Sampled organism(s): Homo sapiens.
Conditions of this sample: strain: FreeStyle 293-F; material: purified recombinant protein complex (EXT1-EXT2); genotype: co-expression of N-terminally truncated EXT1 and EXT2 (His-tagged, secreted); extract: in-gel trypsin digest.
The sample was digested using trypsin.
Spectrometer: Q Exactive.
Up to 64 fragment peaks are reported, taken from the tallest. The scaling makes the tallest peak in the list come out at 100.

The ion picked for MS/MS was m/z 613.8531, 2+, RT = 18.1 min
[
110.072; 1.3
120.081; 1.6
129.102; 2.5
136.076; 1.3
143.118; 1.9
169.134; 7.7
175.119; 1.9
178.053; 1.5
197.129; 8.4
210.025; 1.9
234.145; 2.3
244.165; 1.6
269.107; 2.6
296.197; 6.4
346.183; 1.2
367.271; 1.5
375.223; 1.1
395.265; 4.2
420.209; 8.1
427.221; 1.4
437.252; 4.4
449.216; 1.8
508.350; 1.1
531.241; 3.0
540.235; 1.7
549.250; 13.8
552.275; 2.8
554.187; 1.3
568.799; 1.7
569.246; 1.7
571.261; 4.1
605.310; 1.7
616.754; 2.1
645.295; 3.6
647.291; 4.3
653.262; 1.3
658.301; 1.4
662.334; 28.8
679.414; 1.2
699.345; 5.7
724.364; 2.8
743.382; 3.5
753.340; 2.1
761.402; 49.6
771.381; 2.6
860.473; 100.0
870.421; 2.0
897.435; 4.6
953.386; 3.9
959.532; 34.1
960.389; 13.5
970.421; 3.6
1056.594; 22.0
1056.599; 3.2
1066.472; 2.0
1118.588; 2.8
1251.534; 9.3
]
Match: AVPVVVIEGESK [99%]
PTMs: none | Molecular formula: C55H95N13O18 | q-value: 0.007 | Protein: Exostosin-1 (EXT1, Q16394) | Location: 533-544 | Peptide ends: one end was not made by the enzyme | Stretches of unproven order: A1-V2, G9-E10, S11-K12
Fragment assignments:
[
110.072; 1.3 [?]
120.081; 1.6 [?]
129.102; 2.5 [y1-H2O]
136.076; 1.3 [?]
143.118; 1.9 [a2]
169.134; 7.7 [internal VP-CO]
175.119; 1.9 [?]
178.053; 1.5 [?]
197.129; 8.4 [internal VP]
210.025; 1.9 [?]
234.145; 2.3 [y2]
244.165; 1.6 [?]
269.107; 2.6 [?]
296.197; 6.4 [internal VPV]
346.183; 1.2 [?]
367.271; 1.5 [?]
375.223; 1.1 [?]
395.265; 4.2 [internal VPVV]
420.209; 8.1 [y4]
427.221; 1.4 [?]
437.252; 4.4 [?]
449.216; 1.8 [?]
508.350; 1.1 [internal PVVVI]
531.241; 3.0 [y5-H2O]
540.235; 1.7 [?]
549.250; 13.8 [y5]
552.275; 2.8 [?]
554.187; 1.3 [?]
568.799; 1.7 [?]
569.246; 1.7 [?]
571.261; 4.1 [?]
605.310; 1.7 [?]
616.754; 2.1 [?]
645.295; 3.6 [?]
647.291; 4.3 [?]
653.262; 1.3 [?]
658.301; 1.4 [?]
662.334; 28.8 [y6]
679.414; 1.2 [?]
699.345; 5.7 [?]
724.364; 2.8 [?]
743.382; 3.5 [?]
753.340; 2.1 [?]
761.402; 49.6 [y7]
771.381; 2.6 [?]
860.473; 100.0 [y8]
870.421; 2.0 [?]
897.435; 4.6 [?]
953.386; 3.9 [?]
959.532; 34.1 [y9]
960.389; 13.5 [?]
970.421; 3.6 [?]
1056.594; 22.0 [y10]
1056.599; 3.2 [?]
1066.472; 2.0 [?]
1118.588; 2.8 [?]
1251.534; 9.3 [?]
]